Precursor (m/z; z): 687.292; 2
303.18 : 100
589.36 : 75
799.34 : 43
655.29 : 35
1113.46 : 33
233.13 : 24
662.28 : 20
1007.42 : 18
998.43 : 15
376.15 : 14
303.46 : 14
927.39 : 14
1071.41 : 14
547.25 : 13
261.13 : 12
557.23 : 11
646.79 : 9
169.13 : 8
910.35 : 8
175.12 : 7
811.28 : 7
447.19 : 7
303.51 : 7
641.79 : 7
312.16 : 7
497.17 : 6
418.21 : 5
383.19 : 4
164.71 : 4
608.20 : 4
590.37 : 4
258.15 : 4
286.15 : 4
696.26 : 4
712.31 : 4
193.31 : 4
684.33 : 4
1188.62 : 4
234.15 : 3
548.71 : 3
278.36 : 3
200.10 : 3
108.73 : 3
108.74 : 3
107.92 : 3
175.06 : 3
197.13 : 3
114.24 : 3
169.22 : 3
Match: M[+15.9949]LDAQHDEDQR
Confidence: very high
Next best: none in contention
Intensity explained: 68%
Bonds covered: 9 of 10
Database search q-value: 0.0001
Source protein: Coatomer subunit beta (betaCOP, P45437)
Position in protein: 654-664
Observed mass: 1372.569 Da
Identified fragments:
y1 175.12
b2-CH4SO 197.13
int. AQ 200.10
a2 233.13
b2 261.13
y2-NH3 286.15
y2 303.18
b3-CH4SO 312.16
b3 376.15
b4-CH4SO 383.19
y3 418.21
b4 447.19
int. HDED 497.17
y4 547.25
y9++ 557.23
precursor-CH4SO++ 655.29
y5 662.28
b6 712.31
y6 799.34
y7 927.39
y8 998.43
b9-CH4SO 1007.42
b9 1071.41
y9 1113.46

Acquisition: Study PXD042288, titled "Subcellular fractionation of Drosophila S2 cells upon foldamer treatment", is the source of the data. The biological material was derived from Drosophila melanogaster. Sample details: material: cultured cells; medium: Schneider's Drosophila medium; time: 48 h. Proteins were subjected to digestion with trypsin. Run on Q Exactive HF, fragmented with HCD.